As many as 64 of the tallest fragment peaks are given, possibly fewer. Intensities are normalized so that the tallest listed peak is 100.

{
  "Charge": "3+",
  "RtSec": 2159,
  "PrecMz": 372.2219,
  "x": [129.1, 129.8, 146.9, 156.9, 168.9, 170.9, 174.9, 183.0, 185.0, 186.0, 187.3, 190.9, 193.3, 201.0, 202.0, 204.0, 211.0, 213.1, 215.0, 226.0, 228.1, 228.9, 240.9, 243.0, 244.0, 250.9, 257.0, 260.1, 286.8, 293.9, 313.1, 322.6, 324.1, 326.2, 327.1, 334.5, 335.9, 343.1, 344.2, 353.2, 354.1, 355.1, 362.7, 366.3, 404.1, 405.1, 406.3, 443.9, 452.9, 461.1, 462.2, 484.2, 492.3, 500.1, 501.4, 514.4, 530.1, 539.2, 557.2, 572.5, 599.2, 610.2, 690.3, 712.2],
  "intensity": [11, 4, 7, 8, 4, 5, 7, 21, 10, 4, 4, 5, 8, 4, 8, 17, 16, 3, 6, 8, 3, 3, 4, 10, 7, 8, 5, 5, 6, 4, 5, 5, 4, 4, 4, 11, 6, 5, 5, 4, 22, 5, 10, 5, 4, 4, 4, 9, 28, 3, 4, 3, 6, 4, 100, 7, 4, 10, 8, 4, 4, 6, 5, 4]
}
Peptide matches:
* LPTLTADQKK - 0.98
PTMs: none; Chemical formula: C49H87N13O16; Mass error: +4.0 ppm; Bond coverage: 2 of 9; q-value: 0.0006; Protein: Uncharacterized protein YiaF (yiaF, P0ADK2); Location: 52-61; Species: Escherichia coli; Measured neutral mass: 1113.644 Da; Residues the ladder does not order: T3-K10
Fragment assignments:
  129.1 y1-H2O
  211.0 b2
  334.5 y9+++
  443.9 y8-H2O++
  452.9 y8++
  501.4 y9++

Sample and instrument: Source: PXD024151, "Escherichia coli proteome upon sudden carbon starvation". The sample is from Escherichia coli. Conditions of this sample: material: cells. Digested with trypsin. The instrument was LTQ Orbitrap Elite, and the fragmentation method was CID. Fragments were measured at unit resolution, so match them within 0.5 m/z.